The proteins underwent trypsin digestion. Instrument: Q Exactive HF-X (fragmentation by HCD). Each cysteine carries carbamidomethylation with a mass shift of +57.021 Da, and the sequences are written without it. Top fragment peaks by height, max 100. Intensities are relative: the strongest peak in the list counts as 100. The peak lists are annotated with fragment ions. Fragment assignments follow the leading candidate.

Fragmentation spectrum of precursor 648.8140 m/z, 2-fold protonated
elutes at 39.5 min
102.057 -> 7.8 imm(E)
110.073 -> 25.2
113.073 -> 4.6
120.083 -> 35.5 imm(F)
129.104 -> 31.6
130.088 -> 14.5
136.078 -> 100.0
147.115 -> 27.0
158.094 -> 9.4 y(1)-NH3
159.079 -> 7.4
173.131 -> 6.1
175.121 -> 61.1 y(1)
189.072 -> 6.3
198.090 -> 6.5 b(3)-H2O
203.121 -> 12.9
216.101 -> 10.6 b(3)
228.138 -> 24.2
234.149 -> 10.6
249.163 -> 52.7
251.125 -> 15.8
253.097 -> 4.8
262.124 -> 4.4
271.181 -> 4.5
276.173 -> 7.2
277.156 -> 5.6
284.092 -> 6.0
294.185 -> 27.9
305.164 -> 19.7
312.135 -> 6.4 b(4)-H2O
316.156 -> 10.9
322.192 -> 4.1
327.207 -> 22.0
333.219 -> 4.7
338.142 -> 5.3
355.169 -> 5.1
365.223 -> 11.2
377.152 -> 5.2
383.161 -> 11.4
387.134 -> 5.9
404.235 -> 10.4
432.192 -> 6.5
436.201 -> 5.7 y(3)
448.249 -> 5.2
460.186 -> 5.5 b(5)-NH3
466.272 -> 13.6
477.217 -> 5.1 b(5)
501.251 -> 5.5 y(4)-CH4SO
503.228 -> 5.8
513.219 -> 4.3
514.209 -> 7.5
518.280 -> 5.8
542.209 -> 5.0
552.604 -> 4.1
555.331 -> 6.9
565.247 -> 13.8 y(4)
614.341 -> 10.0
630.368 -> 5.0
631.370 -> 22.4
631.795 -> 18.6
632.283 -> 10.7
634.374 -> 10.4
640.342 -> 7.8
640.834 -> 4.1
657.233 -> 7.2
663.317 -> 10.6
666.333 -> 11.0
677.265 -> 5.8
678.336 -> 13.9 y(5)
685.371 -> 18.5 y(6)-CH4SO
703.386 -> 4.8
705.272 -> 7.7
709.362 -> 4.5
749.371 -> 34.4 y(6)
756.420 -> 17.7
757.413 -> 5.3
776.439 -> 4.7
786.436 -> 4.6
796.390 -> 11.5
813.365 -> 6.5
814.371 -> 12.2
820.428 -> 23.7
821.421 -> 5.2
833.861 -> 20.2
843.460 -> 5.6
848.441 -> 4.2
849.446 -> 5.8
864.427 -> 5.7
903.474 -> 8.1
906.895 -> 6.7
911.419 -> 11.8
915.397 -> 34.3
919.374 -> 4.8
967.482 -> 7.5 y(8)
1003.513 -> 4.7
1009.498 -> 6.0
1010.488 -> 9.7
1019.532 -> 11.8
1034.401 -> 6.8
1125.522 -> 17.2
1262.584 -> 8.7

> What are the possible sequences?
GGTNFAAIENM[Oxidation]R 0.99

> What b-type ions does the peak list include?
b3 and b5.

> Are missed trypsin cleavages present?
Count: 0.